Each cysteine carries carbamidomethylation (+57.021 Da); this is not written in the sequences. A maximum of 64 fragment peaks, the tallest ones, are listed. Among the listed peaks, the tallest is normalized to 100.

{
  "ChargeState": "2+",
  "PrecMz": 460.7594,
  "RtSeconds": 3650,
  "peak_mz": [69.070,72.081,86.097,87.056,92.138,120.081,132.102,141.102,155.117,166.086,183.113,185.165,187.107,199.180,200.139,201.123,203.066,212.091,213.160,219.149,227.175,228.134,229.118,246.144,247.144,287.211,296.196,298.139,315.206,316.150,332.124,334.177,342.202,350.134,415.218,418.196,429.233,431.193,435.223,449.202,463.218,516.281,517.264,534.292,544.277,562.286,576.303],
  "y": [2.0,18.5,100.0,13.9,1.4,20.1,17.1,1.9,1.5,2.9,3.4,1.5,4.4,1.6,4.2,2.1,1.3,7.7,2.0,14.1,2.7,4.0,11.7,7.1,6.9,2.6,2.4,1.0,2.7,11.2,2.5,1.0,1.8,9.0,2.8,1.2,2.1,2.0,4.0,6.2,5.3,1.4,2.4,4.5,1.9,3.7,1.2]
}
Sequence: VFSDLLNI (confidence 99%)
Molecular formula: C43H69N9O13; Error: +3.0 ppm; Explained intensity: 83%; From protein: Glucose-6-phosphate isomerase (pgi, C7GBK3); Protein positions: 540-547; Measured neutral mass: 919.504 Da; Residues the ladder does not order: V1-F2
Fragment annotation: 72.081 = imm. V, 86.097 = imm. L/I, 87.056 = imm. N, 120.081 = imm. F, 132.102 = y(1), 199.180 = int. LL-CO, 203.066 = int. SD, 219.149 = a(2), 227.175 = int. LL, 228.134 = y(2)-H2O, 229.118 = y(2)-NH3, 246.144 = y(2), 247.144 = b(2), 298.139 = int. SDL-H2O, 316.150 = int. SDL, 332.124 = int. FSD-H2O, 334.177 = b(3), 342.202 = y(3)-NH3, 350.134 = int. FSD, 429.233 = int. SDLL, 431.193 = b(4)-H2O, 449.202 = b(4), 463.218 = int. FSDL, 534.292 = a(5), 544.277 = b(5)-H2O, 562.286 = b(5)

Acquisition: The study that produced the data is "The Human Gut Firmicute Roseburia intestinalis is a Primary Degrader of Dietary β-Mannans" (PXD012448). The sample material stems from Roseburia intestinalis L1-82. Cleavage enzyme: trypsin. The fragmentation method was HCD, and the measurements were made on Q Exactive.